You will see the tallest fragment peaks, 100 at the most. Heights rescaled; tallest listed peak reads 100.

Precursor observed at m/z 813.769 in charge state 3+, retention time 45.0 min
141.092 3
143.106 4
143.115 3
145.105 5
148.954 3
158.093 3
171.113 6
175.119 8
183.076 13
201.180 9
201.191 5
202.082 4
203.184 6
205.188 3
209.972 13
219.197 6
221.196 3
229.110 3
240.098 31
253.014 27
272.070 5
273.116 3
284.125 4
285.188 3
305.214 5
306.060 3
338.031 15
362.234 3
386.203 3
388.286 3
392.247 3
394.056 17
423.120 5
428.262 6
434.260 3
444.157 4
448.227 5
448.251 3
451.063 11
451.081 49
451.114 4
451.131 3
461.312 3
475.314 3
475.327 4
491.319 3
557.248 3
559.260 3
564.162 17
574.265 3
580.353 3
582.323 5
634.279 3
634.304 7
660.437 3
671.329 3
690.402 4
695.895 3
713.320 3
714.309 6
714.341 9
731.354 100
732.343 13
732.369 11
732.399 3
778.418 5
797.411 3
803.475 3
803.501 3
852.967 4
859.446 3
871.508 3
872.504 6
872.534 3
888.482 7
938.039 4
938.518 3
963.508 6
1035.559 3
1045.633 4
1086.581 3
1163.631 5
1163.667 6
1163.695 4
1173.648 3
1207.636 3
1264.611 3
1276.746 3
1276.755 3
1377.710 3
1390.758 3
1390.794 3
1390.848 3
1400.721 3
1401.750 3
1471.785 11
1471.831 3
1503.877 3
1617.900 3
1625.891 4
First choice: (itraq8)-GITNLC(cam)VIGGDGSLTGANIFR
Certainty: 90%
PTMs: an iTRAQ 8-plex tag on the N-terminus and carbamidomethylation on C6 | Molecular formula: C98[13C]7H175N30[15N]O33S | Calculated monoisotopic mass: 2438.2894 Da | Share of listed intensity explained: 7% | Bond coverage: 10 of 20 | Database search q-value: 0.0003
Explained peaks: 158.093 -> y1-NH3, 175.119 -> y1, 305.214 -> whole tag, 362.234 -> b1, 475.314 -> b2, 690.402 -> b4, 778.418 -> y7, 803.501 -> b5, 963.508 -> b6, 1035.559 -> y10, 1264.611 -> y13, 1377.710 -> y14

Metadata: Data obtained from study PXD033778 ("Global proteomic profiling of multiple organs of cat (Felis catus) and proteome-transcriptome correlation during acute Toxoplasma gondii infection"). The sample was sourced from Felis catus. Sample conditions: time: 7 days post-infection. Digestion was done with trypsin. Instrument for these spectra: TripleTOF 5600.